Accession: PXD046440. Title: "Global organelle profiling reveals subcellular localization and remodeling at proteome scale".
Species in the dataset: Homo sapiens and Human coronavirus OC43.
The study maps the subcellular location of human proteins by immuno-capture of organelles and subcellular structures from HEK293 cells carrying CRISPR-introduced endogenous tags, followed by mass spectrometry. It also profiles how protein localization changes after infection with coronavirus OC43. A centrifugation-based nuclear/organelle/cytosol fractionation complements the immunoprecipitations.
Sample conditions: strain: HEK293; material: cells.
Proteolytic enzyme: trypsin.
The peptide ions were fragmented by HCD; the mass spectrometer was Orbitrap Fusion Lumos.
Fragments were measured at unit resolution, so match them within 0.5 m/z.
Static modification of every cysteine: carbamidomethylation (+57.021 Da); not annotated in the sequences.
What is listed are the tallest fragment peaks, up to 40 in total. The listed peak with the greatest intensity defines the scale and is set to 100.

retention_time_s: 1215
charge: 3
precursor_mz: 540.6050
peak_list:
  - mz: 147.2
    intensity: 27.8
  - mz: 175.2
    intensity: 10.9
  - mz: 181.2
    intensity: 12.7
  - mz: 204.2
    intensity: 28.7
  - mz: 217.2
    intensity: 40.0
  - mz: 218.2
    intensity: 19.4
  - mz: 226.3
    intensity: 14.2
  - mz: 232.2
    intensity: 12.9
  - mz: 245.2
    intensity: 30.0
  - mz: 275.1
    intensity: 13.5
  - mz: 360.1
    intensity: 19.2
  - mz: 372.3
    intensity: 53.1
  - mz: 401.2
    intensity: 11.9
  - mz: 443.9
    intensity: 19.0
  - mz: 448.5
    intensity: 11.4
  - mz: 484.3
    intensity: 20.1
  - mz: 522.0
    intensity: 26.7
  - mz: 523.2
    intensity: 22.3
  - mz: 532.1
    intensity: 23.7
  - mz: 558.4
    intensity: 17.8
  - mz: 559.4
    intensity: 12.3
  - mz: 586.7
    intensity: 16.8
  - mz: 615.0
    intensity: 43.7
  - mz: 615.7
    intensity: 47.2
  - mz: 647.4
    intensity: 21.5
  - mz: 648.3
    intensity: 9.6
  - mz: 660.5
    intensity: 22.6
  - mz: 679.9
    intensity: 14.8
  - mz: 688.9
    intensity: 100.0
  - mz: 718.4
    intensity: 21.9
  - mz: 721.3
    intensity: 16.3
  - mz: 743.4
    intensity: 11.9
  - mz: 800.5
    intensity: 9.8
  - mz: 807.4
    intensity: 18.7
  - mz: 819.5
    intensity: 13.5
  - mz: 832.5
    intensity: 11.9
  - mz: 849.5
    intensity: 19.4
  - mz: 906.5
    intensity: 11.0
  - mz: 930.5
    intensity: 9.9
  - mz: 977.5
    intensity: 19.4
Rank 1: DEFGELEGTRPNKK (confident, 99%)
PTMs: none | Formula: C69H110N20O25 | Calculated mass: 1618.7951 Da | Precursor error: -1.2 ppm | Explained intensity: 43% | Backbone bonds with an ion: 8 of 13 | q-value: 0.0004 | From protein: Zinc finger and BTB domain-containing protein 21 (ZBTB21, Q9ULJ3) | Location: 532-545 | Measured neutral mass: 1618.793 Da | Order not shown by the fragments: D1-E2, L6-E7, T9-N12
Identified fragments:
688.9 → y12^2+
372.3 → y6^2+ or y3-17
615.0 → y11^2+
217.2 → a2
245.2 → b2
147.2 → y1
522.0 → y9^2+
586.7 → y10^2+
275.1 → y2
743.4 → y6
401.2 → y7^2+
800.5 → y7